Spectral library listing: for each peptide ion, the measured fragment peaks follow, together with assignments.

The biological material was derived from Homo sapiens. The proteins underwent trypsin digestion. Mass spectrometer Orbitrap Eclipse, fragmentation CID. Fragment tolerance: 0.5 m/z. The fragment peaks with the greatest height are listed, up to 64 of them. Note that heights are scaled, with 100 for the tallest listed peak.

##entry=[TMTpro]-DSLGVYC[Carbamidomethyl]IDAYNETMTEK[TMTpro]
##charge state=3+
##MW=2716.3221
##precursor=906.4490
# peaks
mz:449.0 ab:3
mz:451.3 ab:14 [y1+]
mz:452.3 ab:4 [y1+ 13C]
mz:548.3 ab:14
mz:561.4 ab:2
mz:580.4 ab:8 [y2+]
mz:581.3 ab:3 [y2+ 13C]
mz:607.2 ab:2
mz:620.3 ab:2 [b3+]
mz:663.4 ab:2 [y3-H2O+]
mz:664.4 ab:3
mz:681.4 ab:15 [y3+]
mz:682.5 ab:6 [y3+ 13C]
mz:683.6 ab:2
mz:695.4 ab:14
mz:700.1 ab:8
mz:700.8 ab:2
mz:776.4 ab:9 [b5+]
mz:777.4 ab:5 [b5+ 13C]
mz:780.5 ab:6
mz:781.6 ab:3
mz:782.5 ab:2
mz:790.5 ab:2
mz:794.4 ab:6 [y4-H2O+]
mz:807.4 ab:3
mz:808.5 ab:100
mz:809.6 ab:3
mz:812.5 ab:4 [y4+]
mz:813.4 ab:3 [y4+ 13C]
mz:814.5 ab:2
mz:863.5 ab:3
mz:867.2 ab:2
mz:870.7 ab:2
mz:871.9 ab:4
mz:874.9 ab:3
mz:875.5 ab:3
mz:879.5 ab:22
mz:880.2 ab:3
mz:885.6 ab:5
mz:888.8 ab:3
mz:889.4 ab:7
mz:895.2 ab:11
mz:939.5 ab:5 [b6+]
mz:940.6 ab:4
mz:944.7 ab:7
mz:945.5 ab:3
mz:953.7 ab:8
mz:954.6 ab:5
mz:1001.6 ab:3
mz:1010.5 ab:22
mz:1019.4 ab:4
mz:1061.2 ab:4
mz:1070.2 ab:9
mz:1125.5 ab:19
mz:1126.5 ab:3
mz:1134.7 ab:7
mz:1135.7 ab:3
mz:1156.6 ab:3 [y7+]
mz:1212.5 ab:4 [b8+]
mz:1213.6 ab:4
mz:1214.7 ab:3
mz:1398.7 ab:3 [b10+]
mz:1399.8 ab:3
mz:1562.8 ab:3
Match probability: 0.99

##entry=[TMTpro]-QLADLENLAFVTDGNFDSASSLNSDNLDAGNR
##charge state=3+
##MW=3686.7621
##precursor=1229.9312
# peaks
mz:417.2 ab:16 [y4+]
mz:532.2 ab:29 [y5+]
mz:601.6 ab:34
mz:637.1 ab:30 [b9++]
mz:710.6 ab:34 [b10++]
mz:759.5 ab:23 [y7+]
mz:760.5 ab:25
mz:836.2 ab:30
mz:874.4 ab:20 [y8+]
mz:907.6 ab:17
mz:961.5 ab:39 [y9+]
mz:962.5 ab:24 [y9+ 13C]
mz:974.5 ab:24 [b6+]
mz:977.7 ab:19 [y19++]
mz:1027.4 ab:81 [b16++]
mz:1028.2 ab:37
mz:1058.5 ab:14 [y10-NH3+]
mz:1075.5 ab:74 [y10+]
mz:1076.5 ab:50 [y10+ 13C]
mz:1077.5 ab:24
mz:1085.8 ab:32 [y21++]
mz:1086.5 ab:19
mz:1088.7 ab:16 [b7+]
mz:1128.7 ab:14
mz:1135.4 ab:15 [y22++]
mz:1154.9 ab:15 [b19-H2O++]
mz:1188.6 ab:23 [y11+]
mz:1189.6 ab:15 [y11+ 13C]
mz:1195.5 ab:15
mz:1201.7 ab:41 [b8+]
mz:1202.7 ab:34 [b8+ 13C]
mz:1203.7 ab:14
mz:1209.2 ab:19
mz:1212.7 ab:18
mz:1272.7 ab:85 [b9+]
mz:1273.8 ab:67 [b9+ 13C]
mz:1274.7 ab:15
mz:1275.6 ab:33 [y12+]
mz:1276.7 ab:29 [y12+ 13C]
mz:1362.7 ab:38 [y13+]
mz:1363.6 ab:35 [y13+ 13C]
mz:1364.6 ab:15
mz:1408.1 ab:21 [b24++]
mz:1408.9 ab:16
mz:1416.0 ab:28
mz:1416.8 ab:14
mz:1419.8 ab:50 [b10+]
mz:1420.8 ab:45 [b10+ 13C]
mz:1421.8 ab:19
mz:1434.7 ab:14
mz:1518.9 ab:96 [b11+]
mz:1519.9 ab:100 [b11+ 13C]
mz:1520.8 ab:47
mz:1521.8 ab:20
mz:1548.4 ab:32
mz:1570.3 ab:14
mz:1579.1 ab:58 [b27++]
mz:1579.9 ab:37
mz:1619.9 ab:33 [b12+]
mz:1620.9 ab:21 [b12+ 13C]
mz:1635.7 ab:18 [y16+]
mz:1636.9 ab:29
mz:1734.9 ab:14 [b13+]
mz:1735.9 ab:16 [b13+ 13C]
Match probability: 0.99

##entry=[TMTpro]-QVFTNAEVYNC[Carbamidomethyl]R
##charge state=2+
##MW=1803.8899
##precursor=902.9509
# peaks
mz:433.3 ab:67 [b1+]
mz:434.3 ab:13 [b1+ 13C]
mz:504.3 ab:12 [a2+]
mz:532.3 ab:55 [b2+]
mz:612.3 ab:38 [y4+]
mz:679.3 ab:30 [b3+]
mz:680.4 ab:10 [b3+ 13C]
mz:687.2 ab:14
mz:690.1 ab:9
mz:711.3 ab:84 [y5+]
mz:712.3 ab:15 [y5+ 13C]
mz:741.0 ab:15
mz:766.5 ab:85
mz:780.5 ab:21 [b4+]
mz:794.8 ab:11
mz:799.4 ab:19
mz:840.3 ab:21 [y6+]
mz:847.6 ab:10
mz:848.6 ab:25
mz:849.6 ab:24
mz:850.5 ab:12
mz:857.2 ab:16
mz:858.4 ab:9
mz:859.2 ab:10
mz:868.1 ab:25
mz:870.0 ab:10
mz:871.1 ab:41
mz:872.0 ab:14
mz:874.5 ab:10
mz:875.6 ab:20
mz:876.5 ab:11
mz:877.4 ab:10
mz:881.0 ab:17
mz:884.5 ab:19
mz:885.4 ab:69
mz:886.5 ab:17
mz:894.5 ab:39
mz:965.4 ab:22 [b6+]
mz:1006.5 ab:17
mz:1025.3 ab:32 [y8+]
mz:1094.5 ab:70 [b7+]
mz:1095.7 ab:22
mz:1126.4 ab:54 [y9+]
mz:1127.4 ab:19 [y9+ 13C]
mz:1193.5 ab:40 [b8+]
mz:1194.4 ab:12 [b8+ 13C]
mz:1273.5 ab:99 [y10+]
mz:1274.4 ab:36 [y10+ 13C]
mz:1356.6 ab:18 [b9+]
mz:1372.5 ab:88 [y11+]
mz:1373.5 ab:43 [y11+ 13C]
mz:1470.6 ab:10 [b10+]
mz:1575.6 ab:33
mz:1631.7 ab:12
mz:1632.6 ab:11
mz:1643.6 ab:31
mz:1644.6 ab:70
mz:1645.6 ab:49
mz:1646.6 ab:51
mz:1647.6 ab:72
mz:1648.6 ab:79
mz:1649.6 ab:94
mz:1650.6 ab:100
mz:1651.6 ab:39
Match probability: 0.99

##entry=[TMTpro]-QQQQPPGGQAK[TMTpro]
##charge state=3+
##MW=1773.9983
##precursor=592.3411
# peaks
mz:325.8 ab:2
mz:345.2 ab:3
mz:409.2 ab:10 [b4++]
mz:433.3 ab:3
mz:437.2 ab:6
mz:451.3 ab:10 [y1+]
mz:457.8 ab:6
mz:471.1 ab:5
mz:479.7 ab:100 [y7++]
mz:480.3 ab:33
mz:508.3 ab:2
mz:522.3 ab:9 [y2+]
mz:523.4 ab:2 [y2+ 13C]
mz:534.9 ab:4
mz:543.9 ab:7 [y8++]
mz:548.3 ab:9
mz:549.3 ab:4
mz:559.5 ab:2
mz:560.3 ab:3
mz:561.3 ab:3
mz:562.6 ab:2
mz:563.4 ab:4
mz:565.5 ab:2
mz:570.2 ab:3
mz:571.0 ab:3
mz:571.9 ab:3
mz:574.3 ab:3
mz:577.7 ab:11
mz:580.4 ab:3
mz:586.2 ab:2
mz:627.1 ab:5
mz:627.9 ab:2
mz:635.4 ab:8
mz:636.4 ab:4
mz:650.4 ab:3 [y3+]
mz:654.1 ab:2
mz:663.0 ab:17 [b10++]
mz:672.0 ab:2 [y10++]
mz:689.3 ab:4
mz:707.5 ab:2 [y4+]
mz:764.5 ab:2 [y5+]
mz:771.9 ab:2
mz:773.1 ab:3
mz:799.7 ab:2
mz:800.5 ab:2
mz:801.6 ab:3
mz:807.3 ab:11
mz:808.2 ab:15
mz:809.2 ab:19
mz:810.2 ab:31
mz:811.0 ab:13
mz:812.0 ab:2
mz:816.4 ab:5
mz:817.4 ab:65 [b4+]
mz:818.4 ab:17 [b4+ 13C]
mz:824.5 ab:2
mz:861.5 ab:4 [y6+]
mz:958.6 ab:9 [y7+]
mz:959.5 ab:3 [y7+ 13C]
mz:1025.5 ab:2
mz:1026.6 ab:2
mz:1027.5 ab:2
mz:1028.5 ab:3
mz:1029.6 ab:2
Match probability: 0.99

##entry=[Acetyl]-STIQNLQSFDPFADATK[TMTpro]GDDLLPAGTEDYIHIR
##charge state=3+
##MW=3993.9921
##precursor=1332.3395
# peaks
mz:682.4 ab:6 [b6-NH3+]
mz:699.4 ab:14 [b6+]
mz:701.4 ab:7 [y5+]
mz:705.6 ab:10
mz:752.3 ab:7
mz:807.2 ab:7 [y14++]
mz:900.4 ab:7
mz:1014.5 ab:7
mz:1021.1 ab:7
mz:1096.6 ab:9
mz:1108.7 ab:7
mz:1120.7 ab:7
mz:1134.7 ab:7 [b18++]
mz:1135.7 ab:8
mz:1141.2 ab:9
mz:1142.2 ab:13
mz:1153.3 ab:7
mz:1159.9 ab:11 [y18++]
mz:1167.7 ab:18
mz:1168.7 ab:7
mz:1171.3 ab:7
mz:1175.1 ab:7
mz:1195.3 ab:21 [y19++]
mz:1234.6 ab:7
mz:1250.7 ab:7
mz:1255.9 ab:7
mz:1257.1 ab:17
mz:1267.4 ab:10
mz:1268.6 ab:64 [b32-H2O+++]
mz:1271.6 ab:42 [y11+]
mz:1272.7 ab:17 [y11+ 13C]
mz:1273.7 ab:6
mz:1279.7 ab:7
mz:1283.9 ab:7
mz:1288.5 ab:19 [y21++]
mz:1291.7 ab:12
mz:1292.7 ab:11
mz:1296.3 ab:13
mz:1305.8 ab:12
mz:1357.0 ab:7
mz:1389.9 ab:7
mz:1401.4 ab:20 [y23-H2O++]
mz:1403.5 ab:10 [b12-NH3+]
mz:1410.5 ab:100 [y23++]
mz:1411.3 ab:25
mz:1428.5 ab:13
mz:1434.6 ab:13
mz:1466.4 ab:7 [b25-H2O++]
mz:1467.6 ab:7
mz:1468.5 ab:16
mz:1497.7 ab:8 [y13+]
mz:1498.6 ab:8 [y13+ 13C]
mz:1510.9 ab:7
mz:1511.9 ab:22
mz:1541.4 ab:7 [y25++]
mz:1548.8 ab:11
mz:1561.4 ab:16
mz:1585.2 ab:41 [y26++]
mz:1586.5 ab:8
mz:1619.0 ab:7
mz:1627.8 ab:10
mz:1640.5 ab:10
mz:1751.3 ab:11
mz:1911.3 ab:7 [b32++]
Match probability: 0.99

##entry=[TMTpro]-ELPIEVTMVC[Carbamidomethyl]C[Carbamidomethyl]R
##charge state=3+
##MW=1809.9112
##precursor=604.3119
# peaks
mz:322.7 ab:4
mz:335.2 ab:3 [y2+]
mz:380.3 ab:3
mz:413.8 ab:7 [y6++]
mz:423.9 ab:5
mz:443.9 ab:16 [b5++]
mz:451.3 ab:8
mz:463.3 ab:5 [y7++]
mz:473.5 ab:13
mz:491.4 ab:4
mz:493.5 ab:23 [b6++]
mz:494.5 ab:4
mz:495.2 ab:30 [y3+]
mz:496.2 ab:8 [y3+ 13C]
mz:497.2 ab:3
mz:509.6 ab:8
mz:510.4 ab:4
mz:519.1 ab:3
mz:521.7 ab:3
mz:529.9 ab:3
mz:531.4 ab:4
mz:535.0 ab:100 [b7-H2O++]
mz:535.9 ab:10
mz:541.0 ab:3
mz:543.9 ab:51 [b7++]
mz:544.9 ab:5
mz:546.1 ab:4
mz:547.3 ab:9 [b2+]
mz:548.3 ab:4 [b2+ 13C]
mz:554.9 ab:38
mz:555.9 ab:4
mz:559.1 ab:11
mz:559.9 ab:15
mz:566.4 ab:4
mz:568.0 ab:4
mz:569.0 ab:4
mz:576.4 ab:8
mz:586.4 ab:8
mz:587.2 ab:5
mz:590.5 ab:13
mz:592.7 ab:3
mz:594.2 ab:27 [y4+]
mz:595.4 ab:16
mz:596.3 ab:4
mz:609.6 ab:4
mz:659.0 ab:49 [b9++]
mz:660.0 ab:6
mz:681.0 ab:5
mz:694.3 ab:3
mz:725.3 ab:18 [y5+]
mz:726.3 ab:7 [y5+ 13C]
mz:727.3 ab:4
mz:739.1 ab:5
mz:755.8 ab:3
mz:757.5 ab:7 [b4+]
mz:826.3 ab:14 [y6+]
mz:827.4 ab:8 [y6+ 13C]
mz:846.4 ab:3
mz:847.4 ab:3
mz:848.5 ab:3
mz:886.5 ab:13 [b5+]
mz:887.5 ab:5 [b5+ 13C]
mz:985.6 ab:3 [b6+]
mz:1068.5 ab:5
Match probability: 0.99